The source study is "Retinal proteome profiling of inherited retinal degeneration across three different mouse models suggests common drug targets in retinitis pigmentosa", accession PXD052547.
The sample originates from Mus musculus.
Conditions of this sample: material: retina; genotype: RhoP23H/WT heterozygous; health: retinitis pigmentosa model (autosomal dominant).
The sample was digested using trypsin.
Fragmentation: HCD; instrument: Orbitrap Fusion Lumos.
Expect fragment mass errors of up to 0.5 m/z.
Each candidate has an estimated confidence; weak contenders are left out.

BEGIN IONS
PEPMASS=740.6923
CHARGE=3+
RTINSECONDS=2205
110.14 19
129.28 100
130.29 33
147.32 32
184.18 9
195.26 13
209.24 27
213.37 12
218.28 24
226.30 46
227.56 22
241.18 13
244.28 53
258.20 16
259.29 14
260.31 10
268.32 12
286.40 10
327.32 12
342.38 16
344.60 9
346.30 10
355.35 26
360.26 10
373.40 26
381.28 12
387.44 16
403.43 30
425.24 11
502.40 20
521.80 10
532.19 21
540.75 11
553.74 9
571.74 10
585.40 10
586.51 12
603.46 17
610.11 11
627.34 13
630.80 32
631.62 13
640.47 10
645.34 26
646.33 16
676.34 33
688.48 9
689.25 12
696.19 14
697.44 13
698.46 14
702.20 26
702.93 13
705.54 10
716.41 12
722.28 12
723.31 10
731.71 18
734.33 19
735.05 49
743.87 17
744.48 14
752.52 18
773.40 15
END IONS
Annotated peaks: 129.28 = y1-H2O, 147.32 = y1, 218.28 = y2, 226.30 = b2-H2O, 244.28 = b2, 346.30 = y4, 355.35 = b3-H2O, 373.40 = b3, 387.44 = y8++ or y11+++, 403.43 = y5, 502.40 = b4, 585.40 = b5-H2O, 603.46 = b5, 630.80 = y12++, 688.48 = y13++ or a6, 698.46 = b6-H2O, 752.52 = y14++
Best match: DKEETIQDTQEEKLEGGAAK picked at isotope +1
P(correct): 80%
Lower-ranked matches: DKEETIQ[Deamidated]DTQEEKLEGGAAK (confidence 5%); none of these (confidence 15%)
Organism: Mus musculus